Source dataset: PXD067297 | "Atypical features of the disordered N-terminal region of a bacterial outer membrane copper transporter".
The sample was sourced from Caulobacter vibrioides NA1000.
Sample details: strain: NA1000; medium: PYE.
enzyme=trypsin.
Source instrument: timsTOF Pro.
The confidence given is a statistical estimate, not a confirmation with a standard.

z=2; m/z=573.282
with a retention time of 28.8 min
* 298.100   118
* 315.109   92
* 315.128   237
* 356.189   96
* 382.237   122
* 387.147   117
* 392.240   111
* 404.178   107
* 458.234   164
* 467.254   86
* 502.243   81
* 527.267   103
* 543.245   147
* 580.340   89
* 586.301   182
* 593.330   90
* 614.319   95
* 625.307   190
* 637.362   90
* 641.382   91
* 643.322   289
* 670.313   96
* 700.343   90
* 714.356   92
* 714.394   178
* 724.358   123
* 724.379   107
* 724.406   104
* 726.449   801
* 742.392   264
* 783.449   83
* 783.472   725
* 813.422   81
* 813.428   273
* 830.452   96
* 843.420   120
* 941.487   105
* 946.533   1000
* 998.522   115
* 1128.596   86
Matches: {"LGVGMQGVAQGE": 0.99}
Calculated mass: 1144.5547 Da; Intensity explained: 32%; Backbone bonds with an ion: 5 of 11; Species: Caulobacter vibrioides; Measured neutral mass: 1144.549 Da; Order not fixed by the main ion series: L1-Q6, G11-E12
Peak labels: {"y3-H2O": 315.128, "y4-NH3": 387.147, "y4": 404.178, "y6-NH3": 543.245, "b6": 586.301, "b7-H2O": 625.307, "b7": 643.322, "y7-H2O": 670.313, "a8": 714.394, "b8-H2O": 724.379, "b8": 742.392, "b9": 813.428, "b10": 941.487}